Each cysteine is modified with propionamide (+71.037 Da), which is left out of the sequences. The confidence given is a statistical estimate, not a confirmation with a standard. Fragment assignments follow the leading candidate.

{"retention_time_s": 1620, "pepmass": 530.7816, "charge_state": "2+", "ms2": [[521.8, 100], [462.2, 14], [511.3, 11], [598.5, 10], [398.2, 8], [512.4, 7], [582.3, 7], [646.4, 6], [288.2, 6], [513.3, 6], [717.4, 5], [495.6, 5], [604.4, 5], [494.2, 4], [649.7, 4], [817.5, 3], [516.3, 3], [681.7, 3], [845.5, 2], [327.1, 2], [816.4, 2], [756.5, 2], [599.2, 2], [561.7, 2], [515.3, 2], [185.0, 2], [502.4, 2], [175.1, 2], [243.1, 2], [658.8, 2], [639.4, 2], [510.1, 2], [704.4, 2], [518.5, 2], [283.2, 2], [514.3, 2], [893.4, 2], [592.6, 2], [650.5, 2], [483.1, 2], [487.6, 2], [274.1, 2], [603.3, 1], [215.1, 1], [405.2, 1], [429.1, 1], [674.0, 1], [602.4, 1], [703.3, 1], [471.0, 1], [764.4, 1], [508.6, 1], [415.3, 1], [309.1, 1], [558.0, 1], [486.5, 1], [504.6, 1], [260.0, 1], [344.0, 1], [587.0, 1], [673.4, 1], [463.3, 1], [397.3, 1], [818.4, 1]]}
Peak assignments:
462.2 → y4
646.4 → y6
717.4 → y7
845.5 → y8
515.3 → y5-H2O
516.3 → y5-NH3
327.1 → b3-NH3
398.2 → b4-NH3
511.3 → b5-NH3
582.3 → b6-NH3
521.8 → p-H2O++
463.3 → y4 isotope
Proposed peptide: QSQALAGMVR, probability 99%
PTMs: none
Chemical formula: C43H77N15O14S
Intensity explained: 58%
Cleavages seen: 4 of 9
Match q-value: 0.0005
Measured neutral mass: 1059.549 Da
Stretches of unproven order: Q1-S2, L5-A6, G7-R10

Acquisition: Sample details: run type: fraction series; organism: Methanosaeta and Candidatus Velamenicoccus archaeovorus (enrichment culture); material: cells; medium: methanogenic medium with limonene as carbon source; extract: 10 000 S pellet (10kS cells); fraction: gel slice 02. Protease used: trypsin. The peptide ions were fragmented by CID; the mass spectrometer was LTQ Orbitrap Velos. Fragment m/z values are accurate only to about 0.5.